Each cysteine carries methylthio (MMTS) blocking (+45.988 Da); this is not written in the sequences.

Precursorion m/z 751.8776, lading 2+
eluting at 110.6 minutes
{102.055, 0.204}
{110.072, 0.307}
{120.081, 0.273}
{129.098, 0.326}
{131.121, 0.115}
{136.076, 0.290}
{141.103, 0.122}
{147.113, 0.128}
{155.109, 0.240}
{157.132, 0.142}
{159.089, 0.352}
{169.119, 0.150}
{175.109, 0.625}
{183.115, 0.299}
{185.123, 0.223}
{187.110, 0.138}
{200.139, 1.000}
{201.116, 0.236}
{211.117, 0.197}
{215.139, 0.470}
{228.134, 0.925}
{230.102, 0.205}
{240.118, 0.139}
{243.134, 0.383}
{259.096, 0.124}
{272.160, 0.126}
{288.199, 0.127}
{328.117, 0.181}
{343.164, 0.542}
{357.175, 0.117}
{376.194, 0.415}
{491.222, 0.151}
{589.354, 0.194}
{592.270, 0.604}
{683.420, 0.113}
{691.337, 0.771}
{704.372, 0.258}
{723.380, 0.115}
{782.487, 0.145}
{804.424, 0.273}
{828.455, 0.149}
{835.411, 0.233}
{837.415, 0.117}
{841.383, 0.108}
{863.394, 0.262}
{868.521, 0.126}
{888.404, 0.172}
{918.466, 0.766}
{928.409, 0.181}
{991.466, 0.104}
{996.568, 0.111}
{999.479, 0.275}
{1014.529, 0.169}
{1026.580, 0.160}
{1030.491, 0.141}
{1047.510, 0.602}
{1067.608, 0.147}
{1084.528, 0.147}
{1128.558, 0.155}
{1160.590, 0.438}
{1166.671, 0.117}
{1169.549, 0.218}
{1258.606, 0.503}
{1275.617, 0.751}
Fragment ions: y3 +SNR (376.194), y4 +D (491.222), y5 +T (592.270), y6 +V (691.337), y7 +L (804.424), y8 +N (918.466), y9 +E (1047.510), y10 +L (1160.590), y11 +D (1275.617), b2 +NL (228.134), b3 +D (343.164), y9-17 (1030.491), y11-17 (1258.606), a2 (200.139), internal LE-28 (215.139), internal LE (243.134), internal LEN (357.175), imm(E) (102.055)
Assignment: NLDLENLVTDSNR
Confidence in the match: 99%
Chemical formula: C61H103N19O25
Calculated mass: 1501.7372 Da
Precursor mass error: +2.3 ppm
Cleavages seen: 9 of 12
Neutral mass: 1501.741 Da
Order not fixed by the main ion series: N1-L2, S11-R13

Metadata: Origin (species): Gallus gallus. Conditions of this sample: strain: specific-pathogen-free White Leghorn; material: spleen; time: 4 days post-infection. Digested with trypsin. The instrument used was Q Exactive.